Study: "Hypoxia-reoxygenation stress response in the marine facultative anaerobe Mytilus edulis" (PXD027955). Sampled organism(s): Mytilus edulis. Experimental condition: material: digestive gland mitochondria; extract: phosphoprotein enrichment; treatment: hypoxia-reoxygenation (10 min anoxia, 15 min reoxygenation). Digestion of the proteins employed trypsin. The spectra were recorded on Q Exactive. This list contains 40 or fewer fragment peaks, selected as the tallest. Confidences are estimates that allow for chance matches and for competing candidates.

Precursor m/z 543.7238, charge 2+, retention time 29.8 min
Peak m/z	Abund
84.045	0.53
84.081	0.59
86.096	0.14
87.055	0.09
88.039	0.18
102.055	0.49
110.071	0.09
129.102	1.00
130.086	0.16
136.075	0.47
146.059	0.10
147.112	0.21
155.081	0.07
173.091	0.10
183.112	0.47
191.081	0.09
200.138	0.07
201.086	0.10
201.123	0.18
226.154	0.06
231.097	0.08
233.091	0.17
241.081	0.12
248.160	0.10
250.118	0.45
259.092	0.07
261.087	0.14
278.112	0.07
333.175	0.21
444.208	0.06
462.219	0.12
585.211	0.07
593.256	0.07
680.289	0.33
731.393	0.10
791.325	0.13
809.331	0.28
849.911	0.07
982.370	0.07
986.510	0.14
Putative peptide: NYESMEGEK (prob. 99%)
Modified residues: none; Theoretical neutral mass: 1085.4335 Da; Mass error: -0.5 ppm; Backbone bonds with an ion: 6 of 8; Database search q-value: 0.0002
Assigned peaks: 84.05 Imm-E-H2O; 84.08 Imm-K-NH3; 87.06 a1+; 102.06 Imm-E; 129.10 y1-H2O+; 130.09 y1-NH3+; 136.08 Imm-Y; 147.11 y1+; 250.12 a2+; 261.09 b2-NH3+; 278.11 b2+; 333.18 y3+; 444.21 y4-H2O+; 462.22 y4+; 593.26 y5+; 680.29 y6+; 791.33 y7-H2O+; 809.33 y7+